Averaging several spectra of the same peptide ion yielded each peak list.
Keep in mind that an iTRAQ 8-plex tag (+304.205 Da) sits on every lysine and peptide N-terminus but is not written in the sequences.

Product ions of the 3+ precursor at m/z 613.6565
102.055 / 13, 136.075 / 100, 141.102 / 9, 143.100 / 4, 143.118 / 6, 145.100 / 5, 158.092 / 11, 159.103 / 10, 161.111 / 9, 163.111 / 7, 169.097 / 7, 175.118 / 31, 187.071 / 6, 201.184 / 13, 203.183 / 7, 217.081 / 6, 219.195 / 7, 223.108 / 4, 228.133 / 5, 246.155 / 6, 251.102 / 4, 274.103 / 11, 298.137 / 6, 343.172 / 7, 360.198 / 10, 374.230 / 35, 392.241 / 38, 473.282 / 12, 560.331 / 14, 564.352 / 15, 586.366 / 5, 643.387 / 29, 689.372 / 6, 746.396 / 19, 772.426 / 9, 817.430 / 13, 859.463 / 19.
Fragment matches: immonium E 102.06, immonium Y 136.08, internal PA-CO 141.10, y1-NH3 158.09, internal PA 169.10, y1 175.12, internal EG 187.07, internal SE 217.08, internal YS-CO 223.11, internal LN 228.13, y2 246.16, internal YS 251.10, internal SEG 274.10, internal PAE 298.14, y3-NH3 343.17, y3 360.20, b1 392.24, y4 473.28, b3 560.33, y5 586.37, y6 643.39, b4 689.37, b5 746.40, y7 772.43, b6 817.43, y8 859.46
Top candidate: SPAEGAYSEGLLNAR 0.99
Modified residues: only the fixed ones | Theoretical neutral mass: 1837.9477 Da | Cleavages seen: 13 of 14 | Residues whose order the peaks leave open: P2-A3

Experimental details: Source species: Arabidopsis thaliana. Fragmentation = HCD.